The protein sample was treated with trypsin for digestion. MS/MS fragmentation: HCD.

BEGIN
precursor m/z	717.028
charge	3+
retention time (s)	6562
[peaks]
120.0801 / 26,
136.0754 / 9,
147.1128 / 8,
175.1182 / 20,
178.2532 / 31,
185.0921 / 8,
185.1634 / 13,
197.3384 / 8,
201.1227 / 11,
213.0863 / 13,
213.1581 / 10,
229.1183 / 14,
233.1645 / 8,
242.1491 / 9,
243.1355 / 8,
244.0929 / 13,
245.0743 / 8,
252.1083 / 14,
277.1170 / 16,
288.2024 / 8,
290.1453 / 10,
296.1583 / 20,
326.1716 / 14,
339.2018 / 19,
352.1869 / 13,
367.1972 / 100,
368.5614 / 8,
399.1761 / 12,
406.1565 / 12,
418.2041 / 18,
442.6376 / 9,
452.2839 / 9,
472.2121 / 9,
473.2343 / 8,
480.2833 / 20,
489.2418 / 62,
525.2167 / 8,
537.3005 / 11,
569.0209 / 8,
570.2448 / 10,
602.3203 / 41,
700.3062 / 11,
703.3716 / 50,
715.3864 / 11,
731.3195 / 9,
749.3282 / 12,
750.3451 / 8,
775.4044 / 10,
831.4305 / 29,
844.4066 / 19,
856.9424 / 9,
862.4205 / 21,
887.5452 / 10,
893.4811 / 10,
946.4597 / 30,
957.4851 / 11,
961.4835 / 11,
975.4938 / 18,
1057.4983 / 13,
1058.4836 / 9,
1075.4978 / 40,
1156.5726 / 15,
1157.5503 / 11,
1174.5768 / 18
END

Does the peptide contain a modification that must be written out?
Negative.

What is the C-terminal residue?
Arginine (R)

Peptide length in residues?
18 residues.

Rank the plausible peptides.
ETLFEELLVEDQTLAQDR [almost certain]

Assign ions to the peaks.
- 120.08: Imm-F
- 175.12: y1
- 185.16: internal LV-CO
- 201.12: internal VE-CO
- 213.09: b2-H2O
- 213.16: internal LV
- 229.12: internal VE
- 243.14: internal EL
- 244.09: internal DQ
- 245.07: internal ED
- 277.12: internal FE
- 290.15: y2
- 326.17: b3-H2O
- 352.19: y6^2+
- 418.20: y3
- 472.21: y4-NH3
- 473.23: b4-H2O
- 489.24: y4
- 602.32: y5
- 703.37: y6
- 731.32: b6-H2O
- 749.33: b6
- 831.43: y7
- 844.41: b7-H2O
- 862.42: b7
- 946.46: y8
- 957.49: b8-H2O
- 975.49: b8
- 1057.50: y9-H2O
- 1058.48: y9-NH3
- 1075.50: y9
- 1156.57: y10-H2O
- 1157.55: y10-NH3
- 1174.58: y10